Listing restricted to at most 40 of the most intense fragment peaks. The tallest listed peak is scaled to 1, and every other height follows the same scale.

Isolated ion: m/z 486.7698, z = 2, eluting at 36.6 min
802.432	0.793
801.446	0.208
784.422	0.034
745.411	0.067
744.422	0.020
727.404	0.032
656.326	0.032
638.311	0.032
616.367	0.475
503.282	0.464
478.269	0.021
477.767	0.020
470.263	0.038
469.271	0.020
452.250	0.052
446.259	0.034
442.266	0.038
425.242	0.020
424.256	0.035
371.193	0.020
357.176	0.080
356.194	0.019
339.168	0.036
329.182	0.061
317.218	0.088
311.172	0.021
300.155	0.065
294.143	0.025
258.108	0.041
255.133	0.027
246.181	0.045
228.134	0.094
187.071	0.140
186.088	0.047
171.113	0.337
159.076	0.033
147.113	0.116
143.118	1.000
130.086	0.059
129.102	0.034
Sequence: GLGQ(deam)LGEAVK
How sure: very strong
PTMs: deamidation on Q4; Monoisotopic mass: 971.5288 Da; Share of listed intensity explained: 91%; Bonds covered: 8 of 9; Protein: Soluble scavenger receptor cysteine-rich domain-containing protein SSC5D (SSC5D, A1L4H1); Observed mass: 971.525 Da
Explained peaks:
147.113 y1
246.181 y2
317.218 y3
446.259 y4
503.282 y5
616.367 y6
745.411 y7
802.432 y8
171.113 b2
228.134 b3
357.176 b4
470.263 b5
656.326 b7
129.102 y1-H2O
130.086 y1-NH3
727.404 y7-H2O
784.422 y8-H2O
339.168 b4-H2O
452.250 b5-H2O
638.311 b7-H2O
143.118 a2
329.182 a4
442.266 a5
477.767 precursor-H2O++
159.076 internal GQ(deam)-CO
187.071 internal GQ(deam)
258.108 internal GEA
300.155 internal LGQ(deam)
371.193 internal LGEA
478.269 precursor-H2O++ M+1

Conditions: Species of origin: Homo sapiens. Digestion of the proteins employed trypsin. Which fragmentation method? HCD.